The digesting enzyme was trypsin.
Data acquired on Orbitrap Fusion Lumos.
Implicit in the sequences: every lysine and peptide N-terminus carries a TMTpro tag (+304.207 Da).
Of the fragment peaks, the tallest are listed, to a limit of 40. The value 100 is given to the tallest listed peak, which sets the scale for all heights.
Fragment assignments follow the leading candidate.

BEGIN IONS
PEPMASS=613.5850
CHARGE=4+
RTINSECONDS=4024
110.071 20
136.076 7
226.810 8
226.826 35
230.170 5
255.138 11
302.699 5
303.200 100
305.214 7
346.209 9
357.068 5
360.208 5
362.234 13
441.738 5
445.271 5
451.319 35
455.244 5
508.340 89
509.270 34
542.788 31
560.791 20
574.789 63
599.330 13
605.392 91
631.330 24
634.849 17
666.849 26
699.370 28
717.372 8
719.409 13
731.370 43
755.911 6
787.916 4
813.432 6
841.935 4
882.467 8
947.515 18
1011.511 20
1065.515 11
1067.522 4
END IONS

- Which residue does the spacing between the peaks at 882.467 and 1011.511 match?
  The distance between the peaks is 129.044, which fits the residue mass of glutamate (E), 129.043.

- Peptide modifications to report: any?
  Yes, the following: oxidation on M2.

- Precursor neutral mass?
  Multiplying (m/z − 1.00728) by 4 gives a neutral mass of 2450.311 Da.

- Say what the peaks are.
    451.319 y1
  508.340 y2
  605.392 y3
  303.200 y3++
  362.234 b1
  509.270 b2
  719.409 b4
  882.467 b5
  1011.511 b6
  574.789 b7++
  631.330 b8++
  666.849 b9++
  731.370 b10++
  787.916 b11++
  445.271 b2-CH4SO
  947.515 b6-CH4SO
  110.071 imm H
  136.076 imm Y
  305.214 whole tag

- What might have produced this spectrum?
  GM(ox)PLYEHIAELNGTPGK
Estimated confidence: 99%

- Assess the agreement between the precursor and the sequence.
  The calculated value is m/z 613.5854, and the resulting error is -0.6 ppm.

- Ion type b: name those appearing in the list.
  b1, b2, b4, b5, b6, b7, b8, b9, b10 and b11.

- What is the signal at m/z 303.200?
  What appears at m/z 303.200 is y3++, namely the last 3 residues (PGK), charge 2+.